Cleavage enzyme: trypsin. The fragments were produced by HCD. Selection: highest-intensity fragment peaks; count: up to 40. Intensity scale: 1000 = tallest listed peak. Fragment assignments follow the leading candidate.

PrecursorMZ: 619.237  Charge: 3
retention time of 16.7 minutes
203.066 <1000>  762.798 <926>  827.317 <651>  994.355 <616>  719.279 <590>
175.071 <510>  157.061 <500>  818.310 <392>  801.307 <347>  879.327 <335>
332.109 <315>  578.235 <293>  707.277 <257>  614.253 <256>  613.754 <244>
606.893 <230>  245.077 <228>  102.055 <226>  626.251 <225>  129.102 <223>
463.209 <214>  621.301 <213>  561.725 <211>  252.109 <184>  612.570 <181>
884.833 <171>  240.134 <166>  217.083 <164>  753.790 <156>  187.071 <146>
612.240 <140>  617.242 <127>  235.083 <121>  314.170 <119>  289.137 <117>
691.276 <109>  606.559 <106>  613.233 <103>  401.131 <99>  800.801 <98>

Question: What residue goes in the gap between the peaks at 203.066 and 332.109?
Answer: They sit 129.043 apart, and that matches glutamate (E) (residue mass 129.043).

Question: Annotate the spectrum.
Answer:
mz,ion
203.066,b(2)
762.798,y(13)²⁺
827.317,y(14)²⁺
994.355,y(8)
719.279,y(12)²⁺
175.071,a(2)
818.310,y(14)-H2O²⁺
879.327,y(7)
332.109,b(3)
578.235,y(4)
707.277,y(5)
245.077,internal-DE
102.055,imm(E)
626.251,y(10)²⁺
463.209,y(3)
561.725,y(9)²⁺
884.833,y(15)²⁺
217.083,internal-ES
753.790,y(13)-H2O²⁺
187.071,internal-GE
617.242,y(10)-H2O²⁺
613.233,precursor-H2O³⁺
401.131,b(4)-H2O

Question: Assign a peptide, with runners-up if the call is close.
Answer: SDESGEEKN[+0.9840]GDEDC[+57.0215]QR
Match probability: 0.99
Could also be: n/a

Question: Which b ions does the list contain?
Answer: b2 and b3.

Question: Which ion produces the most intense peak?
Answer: At m/z 203.066: b(2), corresponding to the first 2 residues (SD), charge 1+.

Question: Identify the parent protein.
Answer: La-related protein 1 (LARP1, Q6PKG0), residues 225 to 240.

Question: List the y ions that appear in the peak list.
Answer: y3, y4, y5, y7, y8, y9, y10, y12, y13, y14 and y15.